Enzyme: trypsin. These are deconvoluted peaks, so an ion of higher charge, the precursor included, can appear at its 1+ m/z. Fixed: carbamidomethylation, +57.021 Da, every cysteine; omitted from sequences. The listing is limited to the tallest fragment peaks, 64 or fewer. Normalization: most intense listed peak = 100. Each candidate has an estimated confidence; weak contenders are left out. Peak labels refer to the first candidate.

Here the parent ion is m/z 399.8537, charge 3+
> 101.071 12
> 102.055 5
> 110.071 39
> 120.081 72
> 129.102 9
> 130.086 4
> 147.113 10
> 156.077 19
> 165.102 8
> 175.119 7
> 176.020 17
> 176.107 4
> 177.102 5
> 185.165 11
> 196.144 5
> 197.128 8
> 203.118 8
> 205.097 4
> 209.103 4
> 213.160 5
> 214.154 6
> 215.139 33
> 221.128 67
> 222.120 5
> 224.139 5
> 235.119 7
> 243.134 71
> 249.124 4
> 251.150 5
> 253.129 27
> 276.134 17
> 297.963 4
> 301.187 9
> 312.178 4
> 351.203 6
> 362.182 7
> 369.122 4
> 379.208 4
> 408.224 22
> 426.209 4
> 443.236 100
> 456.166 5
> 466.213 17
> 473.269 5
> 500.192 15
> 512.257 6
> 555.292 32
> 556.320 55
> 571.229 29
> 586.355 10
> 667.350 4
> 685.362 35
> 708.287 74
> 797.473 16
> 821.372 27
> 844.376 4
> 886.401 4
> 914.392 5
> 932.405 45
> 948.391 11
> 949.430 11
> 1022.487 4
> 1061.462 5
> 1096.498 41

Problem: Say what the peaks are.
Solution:
101.071: Imm-Q
110.071: Imm-H
120.081: Imm-F
156.077: y_1
209.103: int(HA)
221.128: a_2
235.119: y_2-H2O
249.124: b_2
251.150: int(LH)
253.129: y_2
276.134: int(FQ)
379.208: int(QLH)
456.166: int(HASC)
466.213: y_8-H2O++
500.192: y_4
571.229: y_5
708.287: y_6
821.372: y_7
932.405: y_8-NH3
949.430: y_8
1096.498: y_9

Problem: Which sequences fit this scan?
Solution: TFQLHASCPH (99%)

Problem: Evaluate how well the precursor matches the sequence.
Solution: m/z calculated: 399.8538. Resulting error: -0.3 ppm.

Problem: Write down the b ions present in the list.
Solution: b2.

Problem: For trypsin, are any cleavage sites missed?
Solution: No missed sites.